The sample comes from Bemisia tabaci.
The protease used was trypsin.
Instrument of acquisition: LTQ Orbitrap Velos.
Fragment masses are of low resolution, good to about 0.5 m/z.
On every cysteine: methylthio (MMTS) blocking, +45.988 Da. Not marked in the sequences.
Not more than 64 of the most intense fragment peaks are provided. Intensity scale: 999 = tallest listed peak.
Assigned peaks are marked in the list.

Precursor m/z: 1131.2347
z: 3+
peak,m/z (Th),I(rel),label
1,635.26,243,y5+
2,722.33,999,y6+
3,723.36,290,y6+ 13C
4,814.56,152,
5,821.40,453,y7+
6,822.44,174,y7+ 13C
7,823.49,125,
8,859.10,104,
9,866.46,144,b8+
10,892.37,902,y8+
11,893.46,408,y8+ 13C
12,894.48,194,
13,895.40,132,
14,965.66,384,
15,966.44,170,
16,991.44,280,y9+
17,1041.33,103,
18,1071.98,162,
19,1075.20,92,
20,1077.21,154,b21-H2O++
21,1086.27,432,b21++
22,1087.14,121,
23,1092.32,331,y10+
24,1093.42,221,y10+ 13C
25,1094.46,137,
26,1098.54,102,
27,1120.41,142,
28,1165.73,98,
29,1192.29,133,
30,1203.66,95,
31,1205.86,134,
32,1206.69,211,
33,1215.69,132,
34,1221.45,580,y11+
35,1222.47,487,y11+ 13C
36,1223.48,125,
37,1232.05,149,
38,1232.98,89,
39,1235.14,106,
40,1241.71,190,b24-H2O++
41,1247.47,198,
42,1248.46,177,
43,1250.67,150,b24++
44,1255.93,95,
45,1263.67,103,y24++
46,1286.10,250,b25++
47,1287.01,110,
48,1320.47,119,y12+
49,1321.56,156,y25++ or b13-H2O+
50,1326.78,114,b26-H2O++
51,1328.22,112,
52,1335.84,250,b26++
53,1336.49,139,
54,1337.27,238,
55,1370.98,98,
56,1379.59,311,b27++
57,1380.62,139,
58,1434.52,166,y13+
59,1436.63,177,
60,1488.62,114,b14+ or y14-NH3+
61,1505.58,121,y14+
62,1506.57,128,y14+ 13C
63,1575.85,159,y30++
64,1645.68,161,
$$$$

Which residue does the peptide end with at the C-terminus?
R (arginine).

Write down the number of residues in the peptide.
Peptide length = 32 residues.

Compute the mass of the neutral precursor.
3390.682 Da, the result of (m/z minus 1.00728) times 3.

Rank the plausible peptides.
LKPPFPADIGVFGCPTTVANVETVAVSPTICR, 99%